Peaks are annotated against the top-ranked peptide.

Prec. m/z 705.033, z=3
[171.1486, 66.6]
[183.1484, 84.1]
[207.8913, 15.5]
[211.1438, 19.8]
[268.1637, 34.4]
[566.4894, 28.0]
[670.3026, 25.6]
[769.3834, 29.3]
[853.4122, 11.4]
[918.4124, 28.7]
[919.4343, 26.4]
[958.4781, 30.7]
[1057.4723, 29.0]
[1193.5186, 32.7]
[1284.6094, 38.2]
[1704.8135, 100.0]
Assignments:
769.3834 → y6
1057.4723 → y8 +QC(cam)
1284.6094 → y10 +VQ
1704.8135 → y14
171.1486 → a2
183.1484 → PL-CO internal
211.1438 → PL internal
268.1637 → PLG internal
Candidate sequences:
  VVPLGVYTVQQC(cam)HTNIER [60%]
  another sequence or form [40%]

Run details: Species: Paramecium tetraurelia. Enzyme used for proteolysis: trypsin. Spectrometer: timsTOF Pro 2.